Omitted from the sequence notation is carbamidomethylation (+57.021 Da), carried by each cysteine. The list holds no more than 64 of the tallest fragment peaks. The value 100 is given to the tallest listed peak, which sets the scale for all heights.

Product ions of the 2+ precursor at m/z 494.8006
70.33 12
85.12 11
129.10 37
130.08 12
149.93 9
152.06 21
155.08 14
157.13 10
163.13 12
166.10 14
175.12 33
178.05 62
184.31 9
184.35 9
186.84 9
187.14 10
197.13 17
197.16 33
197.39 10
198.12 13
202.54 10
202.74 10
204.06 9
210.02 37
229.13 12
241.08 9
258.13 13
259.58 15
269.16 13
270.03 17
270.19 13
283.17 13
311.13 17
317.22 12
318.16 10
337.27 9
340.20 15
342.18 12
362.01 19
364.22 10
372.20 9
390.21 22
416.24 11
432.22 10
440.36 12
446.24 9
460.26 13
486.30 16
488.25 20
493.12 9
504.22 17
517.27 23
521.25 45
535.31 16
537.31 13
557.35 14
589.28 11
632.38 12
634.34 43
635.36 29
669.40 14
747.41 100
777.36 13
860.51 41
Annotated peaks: 175.12 is y1, 390.21 is y4, 521.25 is y5, 634.34 is y6, 747.41 is y7, 860.51 is y8, 372.20 is y4-H2O, 504.22 is y5-NH3, 337.27 is b3-H2O, 486.30 is precursor-NH3++
Suggested sequence: KILLMGGTR
Probability: 99%
Modifications: none | Formula: C43H81N13O11S | Calculated monoisotopic mass: 987.5899 Da | Share of listed intensity explained: 29% | Cleavages seen: 6 of 8 | From protein: 38 kDa ribosome-associated protein (Rap38, Q6Y682) | Location: 60-68 | Order not fixed by the main ion series: G6-T8

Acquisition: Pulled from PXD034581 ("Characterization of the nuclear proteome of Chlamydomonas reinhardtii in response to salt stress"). Sample from Chlamydomonas reinhardtii. Conditions of this sample: strain: CC-503 cw92 mt+; material: cells; extract: nuclear proteins; medium: TAP medium; time: 24 h. Enzymatic digestion was performed using trypsin. MS used: maXis.